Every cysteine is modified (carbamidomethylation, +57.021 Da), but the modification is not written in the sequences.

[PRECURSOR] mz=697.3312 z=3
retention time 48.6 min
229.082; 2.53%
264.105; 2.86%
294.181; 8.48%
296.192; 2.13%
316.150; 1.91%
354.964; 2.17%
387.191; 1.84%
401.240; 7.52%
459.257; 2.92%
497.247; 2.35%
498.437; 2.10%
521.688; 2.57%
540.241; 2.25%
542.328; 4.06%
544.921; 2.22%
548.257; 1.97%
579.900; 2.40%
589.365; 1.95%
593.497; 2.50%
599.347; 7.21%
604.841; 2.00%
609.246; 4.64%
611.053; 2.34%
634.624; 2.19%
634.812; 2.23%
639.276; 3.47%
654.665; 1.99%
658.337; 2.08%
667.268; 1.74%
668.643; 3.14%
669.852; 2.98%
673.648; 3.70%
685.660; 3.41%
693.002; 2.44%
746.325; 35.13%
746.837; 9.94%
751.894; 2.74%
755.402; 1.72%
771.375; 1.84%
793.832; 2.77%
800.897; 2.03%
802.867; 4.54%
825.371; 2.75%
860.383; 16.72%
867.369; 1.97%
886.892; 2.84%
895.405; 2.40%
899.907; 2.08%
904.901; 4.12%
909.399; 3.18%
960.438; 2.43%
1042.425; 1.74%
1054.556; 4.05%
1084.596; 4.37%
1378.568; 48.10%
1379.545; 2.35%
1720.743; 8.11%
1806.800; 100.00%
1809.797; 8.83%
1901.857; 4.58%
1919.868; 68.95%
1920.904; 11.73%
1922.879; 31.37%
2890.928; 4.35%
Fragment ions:
mz,ion
294.181,y2
316.150,internal LSD
540.241,y4
599.347,b6
673.648,y18(3+)
746.325,y13(2+)
802.867,y14(2+)
825.371,y7
860.383,y15(2+)
960.438,y17(2+)
1378.568,y12
1806.800,y16
1901.857,y17-H2O
1919.868,y17
Putative peptide: AVLSDILGDEDHLGDMDFK - 99%
Modified residues: none | Elemental formula: C90H140N22O33S | Protein match: Polyribonucleotide nucleotidyltransferase (pnp, A5FJZ1) | Neutral mass: 2088.972 Da | Order not shown by the fragments: G8-H12, L13-D15, M16-D17, F18-K19

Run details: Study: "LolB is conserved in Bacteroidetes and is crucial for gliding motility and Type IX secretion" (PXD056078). Sample from Flavobacterium johnsoniae. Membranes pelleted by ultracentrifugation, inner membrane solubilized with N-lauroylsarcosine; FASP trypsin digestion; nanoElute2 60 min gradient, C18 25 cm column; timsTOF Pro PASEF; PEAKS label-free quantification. The enzyme used for digestion was trypsin. The mass spectrometer was timsTOF Pro.